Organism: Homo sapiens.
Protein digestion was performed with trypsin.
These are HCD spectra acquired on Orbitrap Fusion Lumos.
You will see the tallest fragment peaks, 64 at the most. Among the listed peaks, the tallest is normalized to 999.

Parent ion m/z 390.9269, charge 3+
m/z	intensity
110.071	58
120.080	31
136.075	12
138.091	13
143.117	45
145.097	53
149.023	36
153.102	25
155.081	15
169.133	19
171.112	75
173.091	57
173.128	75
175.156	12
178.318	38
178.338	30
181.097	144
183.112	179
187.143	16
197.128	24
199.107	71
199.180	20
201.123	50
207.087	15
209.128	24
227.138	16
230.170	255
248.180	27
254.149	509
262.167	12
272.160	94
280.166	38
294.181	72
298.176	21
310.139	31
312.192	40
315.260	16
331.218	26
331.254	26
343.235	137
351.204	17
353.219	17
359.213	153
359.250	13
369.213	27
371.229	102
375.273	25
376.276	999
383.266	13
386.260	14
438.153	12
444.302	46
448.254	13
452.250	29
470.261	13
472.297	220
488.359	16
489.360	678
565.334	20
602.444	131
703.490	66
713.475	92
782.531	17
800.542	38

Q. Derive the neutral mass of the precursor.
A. 1169.759 Da, calculated as (m/z − 1.00728) × 3.

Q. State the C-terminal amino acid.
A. Residue: lysine (K).

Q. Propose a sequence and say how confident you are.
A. VTAVPTLLK(tmt) 99%

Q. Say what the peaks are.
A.
376.28,y1
489.36,y2
602.44,y3
703.49,y4
800.54,y5
201.12,b2
272.16,b3
371.23,b4
359.25,y1-NH3
782.53,y5-H2O
183.11,b2-H2O
254.15,b3-H2O
353.22,b4-H2O
173.13,a2
343.24,a4
143.12,internal-AV-CO
145.10,internal-TA-CO
155.08,internal-TA-H2O
169.13,internal-VP-CO
171.11,internal-AV
173.09,internal-TA
181.10,internal-PT-H2O
197.13,internal-VP
199.11,internal-PT
280.17,internal-VPT-H2O
294.18,internal-PTL-H2O
298.18,internal-VPT
312.19,internal-PTL
369.21,internal-TAVP
230.17,tag ion